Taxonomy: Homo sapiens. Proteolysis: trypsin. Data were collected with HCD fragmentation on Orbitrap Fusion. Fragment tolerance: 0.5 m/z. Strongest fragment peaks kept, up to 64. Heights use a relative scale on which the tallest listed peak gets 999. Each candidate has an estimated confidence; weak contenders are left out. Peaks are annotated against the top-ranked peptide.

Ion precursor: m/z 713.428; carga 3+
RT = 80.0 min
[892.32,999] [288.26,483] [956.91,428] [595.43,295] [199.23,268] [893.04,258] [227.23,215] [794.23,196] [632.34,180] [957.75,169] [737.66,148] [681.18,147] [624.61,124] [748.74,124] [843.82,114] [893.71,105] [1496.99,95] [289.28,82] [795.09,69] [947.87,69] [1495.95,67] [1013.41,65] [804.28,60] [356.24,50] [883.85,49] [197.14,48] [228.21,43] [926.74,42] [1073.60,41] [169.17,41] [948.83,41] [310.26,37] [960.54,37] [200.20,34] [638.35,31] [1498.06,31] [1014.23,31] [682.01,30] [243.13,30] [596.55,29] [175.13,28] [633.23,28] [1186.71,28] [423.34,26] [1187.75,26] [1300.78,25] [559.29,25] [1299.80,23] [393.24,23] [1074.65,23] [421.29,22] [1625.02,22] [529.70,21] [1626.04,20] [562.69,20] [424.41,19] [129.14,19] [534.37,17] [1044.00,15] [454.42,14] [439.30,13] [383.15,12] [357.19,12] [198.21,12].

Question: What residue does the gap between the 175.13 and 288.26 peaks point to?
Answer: A gap of 113.13 fits leucine or isoleucine (L/I), residue mass 113.08.

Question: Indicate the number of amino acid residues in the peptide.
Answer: The peptide has 19 residues.

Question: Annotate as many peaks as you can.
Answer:
  175.13 y1 +R
  288.26 y2 +I
  559.29 y5 +GVD
  624.61 y11^2
  681.18 y12^2 +L
  737.66 y13^2 +L
  794.23 y14^2 +L
  843.82 y15^2 +V
  892.32 y16^2 +P
  956.91 y17^2 +E
  638.35 y17^3
  1013.41 y18^2 +L
  227.23 b2 +LL
  356.24 b3 +E
  632.34 y17-H2O^3
  199.23 a2
  357.19 b3 M+1

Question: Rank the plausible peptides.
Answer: LLEPVLLLGKERFAGVDIR [very high, 99%]

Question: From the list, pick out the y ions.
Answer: y1, y2, y5, y11, y12, y13, y14, y15, y16, y17 and y18.